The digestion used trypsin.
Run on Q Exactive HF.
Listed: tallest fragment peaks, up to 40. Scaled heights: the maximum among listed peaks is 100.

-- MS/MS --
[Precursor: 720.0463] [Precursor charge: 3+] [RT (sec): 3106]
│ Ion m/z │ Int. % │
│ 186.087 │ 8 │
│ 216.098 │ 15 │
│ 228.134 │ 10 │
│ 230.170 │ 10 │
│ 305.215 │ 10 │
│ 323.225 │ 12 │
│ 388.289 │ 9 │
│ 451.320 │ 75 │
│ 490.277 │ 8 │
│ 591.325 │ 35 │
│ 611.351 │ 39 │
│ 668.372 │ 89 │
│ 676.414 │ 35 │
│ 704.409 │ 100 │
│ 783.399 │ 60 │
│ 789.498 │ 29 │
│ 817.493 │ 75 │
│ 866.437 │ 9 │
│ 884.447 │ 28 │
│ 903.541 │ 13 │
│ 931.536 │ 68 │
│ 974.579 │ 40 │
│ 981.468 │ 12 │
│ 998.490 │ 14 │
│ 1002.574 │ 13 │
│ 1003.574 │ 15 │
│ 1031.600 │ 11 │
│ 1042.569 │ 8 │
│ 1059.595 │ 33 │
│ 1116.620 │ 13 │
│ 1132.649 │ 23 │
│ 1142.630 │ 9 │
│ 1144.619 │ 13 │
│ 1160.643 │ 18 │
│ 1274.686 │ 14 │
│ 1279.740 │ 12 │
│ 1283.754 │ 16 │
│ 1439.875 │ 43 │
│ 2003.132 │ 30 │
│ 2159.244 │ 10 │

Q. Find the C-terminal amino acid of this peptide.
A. Lysine, written K.

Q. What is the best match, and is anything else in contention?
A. RVYATILNAGTNTDGC(+57.02)K(+304.21) - 0.99

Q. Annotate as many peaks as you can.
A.
186.087: NA internal
216.098: TN internal
228.134: LN internal
305.215: intact tag
451.320: y1+
490.277: b4+
591.325: b5+
611.351: y2+
668.372: y3+
676.414: a6+
704.409: b6+
783.399: y4+
789.498: a7+
817.493: b7+
866.437: y5-H2O+
884.447: y5+
903.541: a8+
931.536: b8+
974.579: a9+
981.468: y6-NH3+
998.490: y6+
1002.574: b9+
1003.574: b9+ 13C
1031.600: a10+
1042.569: b10-NH3+
1059.595: b10+
1132.649: a11+
1142.630: b11-H2O+
1160.643: b11+
1274.686: b12+

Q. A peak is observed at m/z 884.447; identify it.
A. The annotation at m/z 884.447 is y5+, which stands for the last 5 residues (TDGCK), charge 1+.

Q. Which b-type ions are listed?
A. b4, b5, b6, b7, b8, b9, b10, b11 and b12.

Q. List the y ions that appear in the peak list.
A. y1, y2, y3, y4, y5 and y6.